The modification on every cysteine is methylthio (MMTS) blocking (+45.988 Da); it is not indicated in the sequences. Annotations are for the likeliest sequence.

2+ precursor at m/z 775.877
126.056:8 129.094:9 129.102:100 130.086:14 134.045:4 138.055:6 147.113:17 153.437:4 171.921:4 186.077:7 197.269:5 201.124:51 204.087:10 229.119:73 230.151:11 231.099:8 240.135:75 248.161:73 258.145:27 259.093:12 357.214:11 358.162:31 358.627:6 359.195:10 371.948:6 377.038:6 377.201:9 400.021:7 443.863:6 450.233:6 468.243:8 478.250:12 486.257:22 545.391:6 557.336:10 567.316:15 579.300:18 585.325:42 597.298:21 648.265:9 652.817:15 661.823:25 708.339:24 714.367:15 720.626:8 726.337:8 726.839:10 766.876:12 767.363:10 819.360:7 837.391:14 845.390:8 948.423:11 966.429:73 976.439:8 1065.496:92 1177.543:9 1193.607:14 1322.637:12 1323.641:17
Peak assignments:
  129.10 y1-H2O+
  130.09 y1-NH3+
  147.11 y1+
  201.12 a2+
  229.12 b2+
  230.15 y2-H2O+
  231.10 int(ET)
  240.14 int(EK-H2O)
  248.16 y2+
  258.15 int(EK)
  259.09 int(EE)
  357.21 int(EKV)
  358.16 b3+
  359.20 y3-H2O+
  377.20 y3+
  468.24 b4-H2O+
  478.25 y4+
  486.26 b4+
  567.32 b5-H2O+
  579.30 y5+
  585.33 b5+
  597.30 y10++
  652.82 y11-H2O++
  661.82 y11++
  708.34 y6+
  714.37 b6+
  726.34 y12++
  726.84 y12++ isotope
  766.88 parent-H2O++
  767.36 parent-NH3++
  837.39 y7+
  948.42 y8-H2O+
  966.43 y8+
  1065.50 y9+
  1322.64 y11+
  1323.64 y11+ isotope
Leading candidate: VEEKVEEETTETK (99%)
PTMs: none; Explained intensity: 85%; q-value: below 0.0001; Protein's organism: Diaphorina citri; Neutral mass: 1549.739 Da; Residues the ladder does not order: none

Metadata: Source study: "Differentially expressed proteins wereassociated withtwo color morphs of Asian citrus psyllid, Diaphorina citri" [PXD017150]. Sample from Diaphorina citri. Digestion enzyme: trypsin. Note that the instrument was Q Exactive.